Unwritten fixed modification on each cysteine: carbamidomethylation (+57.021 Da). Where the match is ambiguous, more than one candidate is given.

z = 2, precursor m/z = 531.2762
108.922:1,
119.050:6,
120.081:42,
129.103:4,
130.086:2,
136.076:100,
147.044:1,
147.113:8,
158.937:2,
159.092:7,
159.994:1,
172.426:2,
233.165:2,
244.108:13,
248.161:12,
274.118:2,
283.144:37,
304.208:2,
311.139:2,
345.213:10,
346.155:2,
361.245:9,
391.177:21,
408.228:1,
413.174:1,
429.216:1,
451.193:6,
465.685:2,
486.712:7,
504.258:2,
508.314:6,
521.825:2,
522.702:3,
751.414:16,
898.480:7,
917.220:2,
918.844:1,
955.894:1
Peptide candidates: {"YFGWFLTK": "99%"}
Mods: none; Molecular formula: C56H72N10O11; Error: -0.3 ppm; Cleavages seen: 6 of 7; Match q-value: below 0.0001; Protein: 2',3'-cyclic-nucleotide 3'-phosphodiesterase (CNP, P09543); Protein positions: 189-196; Protein's organism: Homo sapiens; Observed mass: 1060.538 Da; Cleavage: one end was not made by the enzyme; Order taken from the database: G3-W4
Ion assignments: immonium Y (136.076) | immonium F (120.081) | a2+ (283.144) | internal-FGW (391.177) | y6+ (751.414) | internal-GW (244.108) | y2+ (248.161) | y3+ (361.245) | y1+ (147.113) | y7+ (898.480) | immonium W (159.092) | y4+ (508.314) | y1-H2O+ (129.103) | y1-NH3+ (130.086) | internal-GWFL (504.258) | b2+ (311.139)

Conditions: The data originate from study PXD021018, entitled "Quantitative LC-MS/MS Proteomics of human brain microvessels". Origin (species): Homo sapiens. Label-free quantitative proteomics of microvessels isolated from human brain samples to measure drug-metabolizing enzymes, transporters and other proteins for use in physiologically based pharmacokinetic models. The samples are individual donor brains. enzyme=trypsin. How were the spectra acquired? On Q Exactive HF, using HCD.